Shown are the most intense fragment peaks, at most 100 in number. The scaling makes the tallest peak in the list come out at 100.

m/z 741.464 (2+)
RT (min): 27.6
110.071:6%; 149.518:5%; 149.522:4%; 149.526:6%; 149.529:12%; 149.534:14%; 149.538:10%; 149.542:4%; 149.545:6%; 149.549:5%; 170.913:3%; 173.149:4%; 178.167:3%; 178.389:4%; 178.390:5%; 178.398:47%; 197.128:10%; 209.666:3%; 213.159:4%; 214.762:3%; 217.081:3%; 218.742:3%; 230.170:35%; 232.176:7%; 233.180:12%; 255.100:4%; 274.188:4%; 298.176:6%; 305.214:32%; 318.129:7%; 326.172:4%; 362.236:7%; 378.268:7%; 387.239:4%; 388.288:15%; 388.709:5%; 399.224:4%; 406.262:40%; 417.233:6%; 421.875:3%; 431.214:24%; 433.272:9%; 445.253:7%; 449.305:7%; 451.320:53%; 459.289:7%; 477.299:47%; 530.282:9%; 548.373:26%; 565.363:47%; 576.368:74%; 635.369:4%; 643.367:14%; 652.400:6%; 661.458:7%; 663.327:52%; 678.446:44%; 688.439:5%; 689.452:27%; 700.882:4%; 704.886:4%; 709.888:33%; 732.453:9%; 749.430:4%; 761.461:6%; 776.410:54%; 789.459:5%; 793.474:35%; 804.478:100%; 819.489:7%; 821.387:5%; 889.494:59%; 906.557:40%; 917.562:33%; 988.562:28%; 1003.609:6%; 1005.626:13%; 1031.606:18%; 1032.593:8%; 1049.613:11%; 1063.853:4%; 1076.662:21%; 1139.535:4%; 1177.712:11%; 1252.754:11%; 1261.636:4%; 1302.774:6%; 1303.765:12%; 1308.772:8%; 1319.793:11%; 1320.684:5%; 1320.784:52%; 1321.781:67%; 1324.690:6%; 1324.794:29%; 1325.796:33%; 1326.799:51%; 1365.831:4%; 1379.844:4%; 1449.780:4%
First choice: [TMTpro]-TAVIDINK[TMTpro] (confidence 0.99)
Elemental formula: C54[13C]14H118N12[15N]4O19
Calculated monoisotopic mass: 1480.9110 Da
Intensity explained: 42%
Source protein: Transcriptional regulatory protein TOD6 (TOD6, P34219)
Taxon: Saccharomyces cerevisiae
Stretches of unproven order: none
Identified fragments:
| m/z | ion |
|---|---|
| 305.214 | whole tag |
| 378.268 | a1 |
| 399.224 | int AVID |
| 406.262 | b1 |
| 449.305 | a2 |
| 451.320 | y1 |
| 459.289 | b2-H2O |
| 477.299 | b2 |
| 548.373 | a3 |
| 565.363 | y2 |
| 576.368 | b3 |
| 661.458 | a4 |
| 678.446 | y3 |
| 689.452 | b4 |
| 732.453 | precursor-H2O^2 |
| 793.474 | y4 |
| 804.478 | b5 |
| 906.557 | y5 |
| 917.562 | b6 |
| 1003.609 | a7 |
| 1005.626 | y6 |
| 1031.606 | b7 |
| 1076.662 | y7 |

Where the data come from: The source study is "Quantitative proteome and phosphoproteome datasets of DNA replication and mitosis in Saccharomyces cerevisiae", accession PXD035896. Taxon: Saccharomyces cerevisiae. The study profiles proteome and phosphoproteome changes during S-phase progression and mitotic arrest in budding yeast. Triplicate cultures were synchronized in G1 with alpha factor and released into fresh medium (harvested at 30 and 40 min, early and late S-phase) or into nocodazole (harvested at 90 min, mitotic arrest). Samples were multiplexed with TMT isobaric tags. Cells harvested by centrifugation, rinsed with 20% TCA, digested, TMT-labelled and multiplexed; proteome and phosphopeptide-enriched fractions analysed on Orbitrap Fusion Lumos and Orbitrap Eclipse. The sample: strain: W303; material: cells; genotype: wild type; medium: YEPD (yeast extract, peptone, glucose); method: TMT isobaric labelling. For digestion, trypsin was used. The fragmentation method was HCD.